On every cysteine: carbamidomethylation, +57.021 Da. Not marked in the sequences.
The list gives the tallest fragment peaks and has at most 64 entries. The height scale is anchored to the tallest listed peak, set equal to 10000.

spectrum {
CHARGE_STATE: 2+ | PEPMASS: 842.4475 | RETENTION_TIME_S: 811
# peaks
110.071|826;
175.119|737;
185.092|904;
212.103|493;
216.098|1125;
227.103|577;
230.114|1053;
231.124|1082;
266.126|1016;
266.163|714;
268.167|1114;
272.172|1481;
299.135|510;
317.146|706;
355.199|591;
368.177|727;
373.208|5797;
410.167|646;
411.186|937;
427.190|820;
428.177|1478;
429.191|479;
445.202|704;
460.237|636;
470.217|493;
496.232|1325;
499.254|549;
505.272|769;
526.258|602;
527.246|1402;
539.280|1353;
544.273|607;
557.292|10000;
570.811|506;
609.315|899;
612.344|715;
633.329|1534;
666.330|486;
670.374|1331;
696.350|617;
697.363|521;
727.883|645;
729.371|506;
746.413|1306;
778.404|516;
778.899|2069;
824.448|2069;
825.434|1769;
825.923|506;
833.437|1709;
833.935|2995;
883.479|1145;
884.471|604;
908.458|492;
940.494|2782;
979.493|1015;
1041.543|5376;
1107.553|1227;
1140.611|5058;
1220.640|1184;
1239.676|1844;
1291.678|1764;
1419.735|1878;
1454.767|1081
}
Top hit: QTSQVVTGHIQTQTR
Chance of being right: 99%
Mods: none; Elemental formula: C69H118N24O25; Monoisotopic mass: 1682.8700 Da; Matched intensity: 44%; Bonds covered: 12 of 14; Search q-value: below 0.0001; Protein: Cornulin (CRNN, A0A3Q1M0A1); Location: 535-549; Protein's organism: Bos taurus
Ion assignments: 110.071 = imm H, 175.119 = y1, 212.103 = b2-H2O, 216.098 = internal-SQ, 230.114 = b2, 299.135 = b3-H2O, 317.146 = b3, 427.190 = b4-H2O, 428.177 = b4-NH3, 445.202 = b4, 505.272 = y4, 526.258 = b5-H2O, 527.246 = b5-NH3, 544.273 = b5, 570.811 = y10²⁺, 633.329 = y5, 696.350 = b13-NH3²⁺, 727.883 = y13²⁺, 746.413 = y6, 778.404 = y14²⁺, 833.437 = parent-H2O²⁺, 833.935 = parent-NH3²⁺, 883.479 = y7, 940.494 = y8, 1041.543 = y9, 1140.611 = y10, 1239.676 = y11, 1454.767 = y13

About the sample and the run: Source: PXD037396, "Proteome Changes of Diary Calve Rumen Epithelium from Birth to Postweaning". Taxon: Bos taurus. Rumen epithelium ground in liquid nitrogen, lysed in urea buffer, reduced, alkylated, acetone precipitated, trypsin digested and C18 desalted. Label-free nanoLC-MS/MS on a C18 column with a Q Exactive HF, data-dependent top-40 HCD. enzyme=trypsin. How were the spectra acquired? On Q Exactive HF, using HCD.